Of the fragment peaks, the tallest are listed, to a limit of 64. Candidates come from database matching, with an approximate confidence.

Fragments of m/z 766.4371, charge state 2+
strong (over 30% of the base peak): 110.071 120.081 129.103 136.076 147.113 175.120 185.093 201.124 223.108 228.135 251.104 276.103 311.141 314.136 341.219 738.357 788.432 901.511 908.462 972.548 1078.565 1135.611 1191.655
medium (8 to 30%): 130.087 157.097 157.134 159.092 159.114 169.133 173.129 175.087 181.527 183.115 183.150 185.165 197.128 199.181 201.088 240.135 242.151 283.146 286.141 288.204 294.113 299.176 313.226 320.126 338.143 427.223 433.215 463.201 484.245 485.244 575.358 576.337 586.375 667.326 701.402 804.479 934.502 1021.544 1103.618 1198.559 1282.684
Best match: VGAILGLGIAYAGSNR, 90%
Modified residues: none
Molecular formula: C68H114N20O20
Calculated mass: 1530.8518 Da
Cleavages seen: 10 of 15
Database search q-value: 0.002
Source protein: 26S proteasome non-ATPase regulatory subunit 2 (Rpn1, Q9VW54)
Protein positions: 475-490
Species: Drosophila melanogaster
Neutral mass: 1530.860 Da
Assignments:
a2+	129.103
immonium Y	136.076
b2+	157.097
y1+	175.120
b3+	228.135
int GAI	242.151
a4+	313.226
b4+	341.219
y4+	433.215
y6+	667.326
y7+	738.357
y9+	908.462
y10+	1021.544
y11+	1078.565
y12+	1191.655

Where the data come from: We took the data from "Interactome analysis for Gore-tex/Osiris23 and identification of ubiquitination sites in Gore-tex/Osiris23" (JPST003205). Taxonomy: Drosophila melanogaster. S2 cells transfected with HA- or Flag-tagged Gox; RIPA lysis; immunoprecipitation with antibody magnetic beads; digestion; nanoLC C18 with LTQ-Orbitrap Velos Pro (CID, experiment 1) or Orbitrap Eclipse with Aurora column (HCD, experiments 2-3), data-dependent. Sample details: strain: Schneider 2 (S2) cells; material: cultured cells; medium: Sf-900II serum-free medium. Protease used: trypsin.